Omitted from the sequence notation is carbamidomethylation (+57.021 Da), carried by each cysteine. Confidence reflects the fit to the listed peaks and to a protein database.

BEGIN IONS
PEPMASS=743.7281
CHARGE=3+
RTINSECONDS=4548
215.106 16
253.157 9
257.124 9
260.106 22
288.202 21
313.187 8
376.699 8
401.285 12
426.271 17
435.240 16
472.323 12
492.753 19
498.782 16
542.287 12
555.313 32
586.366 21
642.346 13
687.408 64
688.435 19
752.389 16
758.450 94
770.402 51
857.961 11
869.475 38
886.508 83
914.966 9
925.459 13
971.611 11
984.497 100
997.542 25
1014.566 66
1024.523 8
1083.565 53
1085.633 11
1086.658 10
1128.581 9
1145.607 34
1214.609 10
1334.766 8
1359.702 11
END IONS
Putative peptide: KNLGIESQDVMQQATNAILR
Confidence in the match: 0.99
Modified residues: none
Precursor error: +1.9 ppm
Share of listed intensity explained: 54%
Bonds covered: 10 of 19
Protein: Probable ATP-dependent RNA helicase DDX46 (DDX46, Q7L014)
Position in protein: 863-882
Precursor neutral mass: 2228.162 Da
Residues the ladder does not order: K1-Q8, D9-V10, L19-R20
Marked peaks: 257.124 is int(QQ), 260.106 is int(MQ), 288.202 is y2, 401.285 is y3, 435.240 is y8-NH3++, 472.323 is y4, 498.782 is y9-H2O++, 586.366 is y5, 687.408 is y6, 758.450 is y7, 869.475 is y8-NH3, 886.508 is y8, 997.542 is y9-NH3, 1014.566 is y9, 1128.581 is y10-NH3, 1145.607 is y10, 1359.702 is y12

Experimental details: The sample derives from Homo sapiens. Experimental condition: strain: BT-474; material: cultured breast cancer cells; extract: full proteome, hydrophilic strong anion exchange fractionation; fraction: 8. Dissociation method: HCD.